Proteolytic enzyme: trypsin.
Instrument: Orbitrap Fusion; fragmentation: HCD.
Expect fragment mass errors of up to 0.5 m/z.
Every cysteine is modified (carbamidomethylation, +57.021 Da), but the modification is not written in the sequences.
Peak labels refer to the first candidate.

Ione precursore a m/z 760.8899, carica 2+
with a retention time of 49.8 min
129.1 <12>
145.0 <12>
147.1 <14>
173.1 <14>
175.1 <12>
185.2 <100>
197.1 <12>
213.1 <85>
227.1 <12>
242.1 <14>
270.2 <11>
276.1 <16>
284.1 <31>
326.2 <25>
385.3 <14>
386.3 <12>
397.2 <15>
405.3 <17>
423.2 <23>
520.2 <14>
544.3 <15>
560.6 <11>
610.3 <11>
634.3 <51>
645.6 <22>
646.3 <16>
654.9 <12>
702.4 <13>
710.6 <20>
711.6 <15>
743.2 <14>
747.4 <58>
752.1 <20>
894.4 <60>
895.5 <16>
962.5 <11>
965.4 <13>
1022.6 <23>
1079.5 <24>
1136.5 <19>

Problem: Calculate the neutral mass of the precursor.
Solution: 1519.765 Da, found by subtracting 1.00728 from the m/z and multiplying the difference by 2.

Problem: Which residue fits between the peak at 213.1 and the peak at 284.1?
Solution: Between the peaks lies a gap of 71.0, matching alanine (A), for which the residue mass is 71.0.

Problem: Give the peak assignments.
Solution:
| m/z | ion |
|---|---|
| 175.1 | y1 +R |
| 276.1 | y2 +T |
| 405.3 | y3 +E |
| 520.2 | y4 +D |
| 634.3 | y5 +N |
| 747.4 | y6 +I |
| 894.4 | y7 +F |
| 965.4 | y8 +A |
| 1022.6 | y9 +G |
| 1079.5 | y10 +G |
| 1136.5 | y11 +G |
| 654.9 | y13^2 +AT |
| 213.1 | b2 +VI |
| 284.1 | b3 +A |
| 385.3 | b4 +T |
| 185.2 | a2 |
| 610.3 | y12-H2O^2 or b8-NH3 |
| 752.1 | parent-H2O^2 |
| 895.5 | y7+i |

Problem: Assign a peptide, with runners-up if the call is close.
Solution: {"VIATGGGAFINDETR": "near certain, 99%"}

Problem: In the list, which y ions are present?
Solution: y1, y2, y3, y4, y5, y6, y7, y8, y9, y10, y11 and y13.

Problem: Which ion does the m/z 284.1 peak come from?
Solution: The ion observed at m/z 284.1 is b3. It represents the first 3 residues (VIA), charge 1+.

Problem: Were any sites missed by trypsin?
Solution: Count: 0.